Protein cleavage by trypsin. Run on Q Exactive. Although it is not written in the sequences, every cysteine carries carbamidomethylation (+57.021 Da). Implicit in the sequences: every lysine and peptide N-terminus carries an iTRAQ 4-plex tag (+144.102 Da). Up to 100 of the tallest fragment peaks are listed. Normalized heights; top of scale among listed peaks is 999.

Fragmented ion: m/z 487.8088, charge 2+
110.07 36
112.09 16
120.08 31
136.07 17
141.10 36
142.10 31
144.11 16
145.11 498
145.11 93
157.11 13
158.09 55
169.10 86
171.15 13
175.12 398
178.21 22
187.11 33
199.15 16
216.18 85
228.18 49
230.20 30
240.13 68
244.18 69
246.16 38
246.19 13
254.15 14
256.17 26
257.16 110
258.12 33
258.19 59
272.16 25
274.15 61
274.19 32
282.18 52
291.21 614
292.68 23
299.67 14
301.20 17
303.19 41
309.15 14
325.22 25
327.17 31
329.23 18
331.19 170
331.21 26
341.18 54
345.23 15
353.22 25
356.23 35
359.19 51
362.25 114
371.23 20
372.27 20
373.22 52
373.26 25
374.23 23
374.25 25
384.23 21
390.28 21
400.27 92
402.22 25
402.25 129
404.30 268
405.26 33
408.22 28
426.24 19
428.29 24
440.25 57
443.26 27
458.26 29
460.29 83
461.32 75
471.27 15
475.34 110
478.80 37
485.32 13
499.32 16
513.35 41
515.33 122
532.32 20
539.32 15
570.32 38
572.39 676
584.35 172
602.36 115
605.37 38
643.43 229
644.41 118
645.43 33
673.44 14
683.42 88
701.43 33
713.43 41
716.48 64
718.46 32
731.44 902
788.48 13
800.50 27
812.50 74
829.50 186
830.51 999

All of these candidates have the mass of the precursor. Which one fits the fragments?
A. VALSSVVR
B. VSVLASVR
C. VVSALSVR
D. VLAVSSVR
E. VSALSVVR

Candidate E, VSALSVVR. The b and y ion matches total 10 for A, 8 for B, 6 for C, 6 for D and 13 for E.

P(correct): 0.99
What each peak is: y7 731.44, tag ion 145.11, y1 175.12, b5-H2O 584.35, b3 402.25, b4 515.33, y6 644.41, b5 602.36, y2-NH3 257.16, b6-H2O 683.42, a1 216.18, y4 460.29, b1 244.18, y1-NH3 158.09, internal SALS 359.19, y7-H2O 713.43, precursor-H2O²⁺ 478.80, y3-NH3 356.23, b6 701.43, y2 274.19, b7 800.50, y4-NH3 443.26, b2 331.21, internal SAL 272.16, y3 373.26, a3 374.25, b3-H2O 384.23, internal ALSV 371.23, imm. R-NH3 112.09, a6 673.44, internal SAL-H2O 254.15, y1-H2O 157.11